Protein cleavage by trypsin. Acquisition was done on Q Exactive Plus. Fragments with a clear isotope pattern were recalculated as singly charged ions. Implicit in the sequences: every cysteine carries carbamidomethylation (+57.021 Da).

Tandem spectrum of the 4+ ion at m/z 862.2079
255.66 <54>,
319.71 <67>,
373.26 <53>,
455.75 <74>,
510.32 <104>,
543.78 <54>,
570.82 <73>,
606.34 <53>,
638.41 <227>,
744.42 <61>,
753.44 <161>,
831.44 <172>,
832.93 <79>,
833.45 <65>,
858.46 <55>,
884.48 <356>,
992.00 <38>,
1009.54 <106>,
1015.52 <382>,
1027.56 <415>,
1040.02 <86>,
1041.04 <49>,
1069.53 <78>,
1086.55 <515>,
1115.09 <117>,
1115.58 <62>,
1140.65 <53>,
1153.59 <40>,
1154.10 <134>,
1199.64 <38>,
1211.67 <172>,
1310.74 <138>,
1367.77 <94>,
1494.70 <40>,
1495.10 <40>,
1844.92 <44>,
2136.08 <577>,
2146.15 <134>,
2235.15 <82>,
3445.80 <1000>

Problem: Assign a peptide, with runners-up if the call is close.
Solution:
* LREIMTSPVLAVGPHSTVQETLAMMDKHVVR: 0.99

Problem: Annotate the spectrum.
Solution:
ion	m/z
prec	3445.80
y19	2136.08
y9	1086.55
b9	1027.56
y8	1015.52
y7	884.48
y5	638.41
b7	831.44
b11	1211.67
y6	753.44
b12	1310.74
b20	2146.15
b21-H2O++	1115.09
b9-H2O	1009.54
y4	510.32
b13	1367.77
y18++	1040.02
y20	2235.15
y9-NH3	1069.53
b8-H2O++	455.75
b10++	570.82
y5++	319.71
b21-NH3++	1115.58
y9++	543.78
y4++	255.66
b11++	606.34
y3	373.26
b10	1140.65
y16	1844.92
y21++	1153.59
y10	1199.64

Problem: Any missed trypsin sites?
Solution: The sequence shows 2: after R2 and K27.

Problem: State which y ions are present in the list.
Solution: y3, y4, y5, y6, y7, y8, y9, y10, y16, y18, y19, y20 and y21.